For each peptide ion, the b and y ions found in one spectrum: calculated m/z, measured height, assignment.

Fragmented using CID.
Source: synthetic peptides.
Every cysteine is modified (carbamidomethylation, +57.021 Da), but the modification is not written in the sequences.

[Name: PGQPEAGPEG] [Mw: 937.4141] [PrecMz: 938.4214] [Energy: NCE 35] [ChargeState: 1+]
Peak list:
* 283.140,50 (b3)
* 302.135,30 (y3)
* 359.156,20 (y4)
* 380.193,20 (b4)
* 430.193,60 (y5)
* 509.235,160 (b5)
* 580.273,260 (b6)
* 637.294,230 (b7)
* 656.289,999 (y7)
* 734.347,30 (b8)
* 784.347,60 (y8)
* 841.369,20 (y9)
* 863.389,280 (b9)

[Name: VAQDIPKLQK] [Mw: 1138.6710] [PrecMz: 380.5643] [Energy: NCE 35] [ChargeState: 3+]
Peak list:
* 147.113,30 (y1)
* 171.113,220 (b2)
* 299.171,10 (b3)
* 307.205,50 (y5 2+)
* 363.747,200 (y6 2+)
* 414.198,50 (b4)
* 421.261,100 (y7 2+)
* 485.290,929 (y8 2+)
* 497.290,10 (b9 2+)
* 520.809,999 (y9 2+)
* 613.403,60 (y5)
* 841.514,10 (y7)

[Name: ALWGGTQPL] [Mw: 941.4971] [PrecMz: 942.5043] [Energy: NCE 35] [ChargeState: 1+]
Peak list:
* 357.213,11 (y3)
* 371.208,33 (b3)
* 428.229,33 (b4)
* 485.251,43 (b5)
* 572.304,87 (y6)
* 586.298,87 (b6)
* 714.357,999 (b7)
* 758.383,174 (y7)
* 811.410,43 (b8)

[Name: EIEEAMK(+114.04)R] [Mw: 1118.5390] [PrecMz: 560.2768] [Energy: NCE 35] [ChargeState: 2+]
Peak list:
* 175.119,140 (y1)
* 243.134,160 (b2)
* 310.171,20 (y4 2+)
* 372.177,130 (b3)
* 374.692,90 (y5 2+)
* 417.257,929 (y2)
* 439.213,360 (y6 2+)
* 473.221,80 (b7 2+)
* 495.755,290 (y7 2+)
* 501.219,160 (b4)
* 548.297,999 (y3)
* 572.256,120 (b5)
* 619.334,959 (y4)
* 703.297,180 (b6)
* 748.377,579 (y5)
* 877.420,599 (y6)
* 945.435,100 (b7)
* 990.504,30 (y7)

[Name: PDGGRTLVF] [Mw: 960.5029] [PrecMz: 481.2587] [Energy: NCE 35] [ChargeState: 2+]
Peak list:
* 166.086,230 (y1)
* 213.087,140 (b2)
* 242.119,10 (b5 2+)
* 265.155,90 (y2)
* 270.108,20 (b3)
* 292.643,20 (b6 2+)
* 327.130,30 (b4)
* 349.185,230 (b7 2+)
* 375.219,20 (y7 2+)
* 398.719,999 (b8 2+)
* 432.732,30 (y8 2+)
* 584.279,100 (b6)
* 635.388,10 (y5)
* 692.409,220 (y6)
* 697.363,260 (b7)
* 749.430,250 (y7)
* 796.431,380 (b8)
* 864.457,140 (y8)

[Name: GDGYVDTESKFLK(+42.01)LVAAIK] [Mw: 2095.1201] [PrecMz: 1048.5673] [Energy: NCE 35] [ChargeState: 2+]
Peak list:
* 331.234,30 (y3)
* 393.140,20 (b4)
* 402.271,110 (y4)
* 492.209,20 (b5)
* 501.340,70 (y5)
* 522.844,10 (y9 2+)
* 586.892,20 (y10 2+)
* 607.236,40 (b6)
* 614.424,80 (y6)
* 630.408,40 (y11 2+)
* 708.284,30 (b7)
* 741.859,40 (b13 2+)
* 745.453,60 (y13 2+)
* 784.529,130 (y7)
* 798.401,100 (b14 2+)
* 802.967,120 (y14 2+)
* 837.326,40 (b8)
* 847.935,50 (b15 2+)
* 852.501,130 (y15 2+)
* 883.454,80 (b16 2+)
* 897.613,90 (y8)
* 918.973,30 (b17 2+)
* 924.358,30 (b9)
* 934.032,60 (y16 2+)
* 962.543,999 (y17 2+)
* 975.515,40 (b18 2+)
* 1020.057,20 (y18 2+)
* 1052.453,10 (b10)
* 1172.776,70 (y10)
* 1199.521,50 (b11)
* 1259.809,190 (y11)
* 1312.606,70 (b12)
* 1388.851,100 (y12)
* 1482.711,70 (b13)
* 1489.899,120 (y13)
* 1595.795,60 (b14)
* 1604.926,120 (y14)
* 1694.864,70 (b15)
* 1703.994,30 (y15)
* 1765.901,50 (b16)
* 1836.938,40 (b17)
* 1950.022,10 (b18)

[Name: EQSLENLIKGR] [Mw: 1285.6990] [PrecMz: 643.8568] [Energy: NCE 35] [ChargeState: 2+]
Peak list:
* 232.140,170 (y2)
* 258.108,120 (b2)
* 345.140,170 (b3)
* 360.235,929 (y3)
* 415.248,50 (y7 2+)
* 458.225,90 (b4)
* 471.790,110 (y8 2+)
* 473.319,699 (y4)
* 515.306,729 (y9 2+)
* 528.290,60 (b9 2+)
* 556.801,70 (b10 2+)
* 579.336,699 (y10 2+)
* 586.404,500 (y5)
* 587.267,240 (b5)
* 700.446,999 (y6)
* 701.310,340 (b6)
* 814.394,110 (b7)
* 829.489,819 (y7)
* 927.478,80 (b8)
* 942.573,350 (y8)
* 1029.605,779 (y9)
* 1112.595,20 (b10)
* 1157.664,40 (y10)

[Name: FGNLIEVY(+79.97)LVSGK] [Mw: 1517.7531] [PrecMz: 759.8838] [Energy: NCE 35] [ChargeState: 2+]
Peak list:
* 291.166,150 (y3)
* 319.140,230 (b3)
* 373.678,50 (y6 2+)
* 390.235,90 (y4)
* 432.224,320 (b4)
* 487.733,60 (y8 2+)
* 503.319,200 (y5)
* 544.275,80 (y9 2+)
* 545.308,500 (b5)
* 600.817,80 (y10 2+)
* 674.351,230 (b6)
* 746.348,819 (y6)
* 773.419,60 (b7)
* 845.417,569 (y7)
* 974.459,609 (y8)
* 1016.449,130 (b8)
* 1087.543,999 (y9)
* 1129.533,90 (b9)
* 1200.628,160 (y10)
* 1228.601,200 (b10)
* 1314.671,20 (y11)
* 1315.633,140 (b11)
* 1371.692,70 (y12)
* 1372.655,110 (b12)

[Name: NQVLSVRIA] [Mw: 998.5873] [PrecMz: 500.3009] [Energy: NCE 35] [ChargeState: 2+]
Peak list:
* 203.139,120 (y2)
* 243.109,619 (b2)
* 342.177,639 (b3)
* 359.240,280 (y3)
* 379.250,10 (y7 2+)
* 399.235,230 (b7 2+)
* 443.279,70 (y8 2+)
* 455.261,799 (b4)
* 458.309,200 (y4)
* 542.293,90 (b5)
* 545.341,519 (y5)
* 641.362,50 (b6)
* 658.425,999 (y6)
* 757.493,749 (y7)
* 797.463,240 (b7)

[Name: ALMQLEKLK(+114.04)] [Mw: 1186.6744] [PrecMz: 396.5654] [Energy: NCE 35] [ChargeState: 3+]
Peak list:
* 185.128,120 (b2)
* 251.671,20 (y3 2+)
* 261.156,80 (y1)
* 316.169,20 (b3)
* 372.734,70 (y5 2+)
* 374.240,50 (y2)
* 407.728,60 (b7 2+)
* 436.764,50 (y6 2+)
* 444.228,20 (b4)
* 464.270,80 (b8 2+)
* 502.335,999 (y3)
* 557.312,10 (b5)
* 558.826,30 (y8 2+)
* 631.377,30 (y4)
* 686.354,10 (b6)
* 744.461,60 (y5)
* 814.449,10 (b7)

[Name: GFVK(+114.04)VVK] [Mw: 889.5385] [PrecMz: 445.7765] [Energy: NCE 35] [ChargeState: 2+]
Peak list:
* 147.113,310 (y1)
* 205.097,400 (b2)
* 246.181,350 (y2)
* 304.166,210 (b3)
* 343.732,599 (y5 2+)
* 345.250,320 (y3)
* 372.724,30 (b6 2+)
* 417.266,539 (y6 2+)
* 546.303,170 (b4)
* 587.388,999 (y4)
* 645.372,370 (b5)
* 686.456,869 (y5)
* 744.440,829 (b6)

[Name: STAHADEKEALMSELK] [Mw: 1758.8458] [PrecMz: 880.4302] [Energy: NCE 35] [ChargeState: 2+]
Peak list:
* 260.124,40 (b3)
* 389.239,30 (y3)
* 397.183,130 (b4)
* 460.742,10 (y8 2+)
* 468.220,140 (b5)
* 476.271,140 (y4)
* 485.217,20 (b9 2+)
* 520.736,20 (b10 2+)
* 577.278,40 (b11 2+)
* 583.247,250 (b6)
* 589.310,30 (y10 2+)
* 607.312,180 (y5)
* 642.798,40 (b12 2+)
* 646.824,20 (y11 2+)
* 682.342,180 (y12 2+)
* 686.314,50 (b13 2+)
* 712.290,240 (b7)
* 720.396,130 (y6)
* 750.835,999 (b14 2+)
* 786.390,240 (y14 2+)
* 791.433,210 (y7)
* 807.377,190 (b15 2+)
* 836.914,120 (y15 2+)
* 840.385,170 (b8)
* 920.476,210 (y8)
* 969.427,120 (b9)
* 1040.464,150 (b10)
* 1048.571,310 (y9)
* 1153.548,260 (b11)
* 1177.613,340 (y10)
* 1284.589,210 (b12)
* 1292.640,440 (y11)
* 1363.677,490 (y12)
* 1371.621,70 (b13)
* 1500.736,170 (y13)
* 1613.748,40 (b15)

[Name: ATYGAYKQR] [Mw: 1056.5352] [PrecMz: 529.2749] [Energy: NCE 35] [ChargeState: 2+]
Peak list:
* 173.092,30 (b2)
* 175.119,70 (y1)
* 297.672,10 (y4 2+)
* 303.178,90 (y2)
* 333.190,30 (y5 2+)
* 361.701,130 (y6 2+)
* 393.177,30 (b4)
* 431.272,110 (y3)
* 442.219,20 (b8 2+)
* 443.233,999 (y7 2+)
* 464.214,200 (b5)
* 493.756,240 (y8 2+)
* 594.336,230 (y4)
* 627.277,10 (b6)
* 665.373,110 (y5)
* 722.394,350 (y6)
* 883.431,50 (b8)
* 885.458,180 (y7)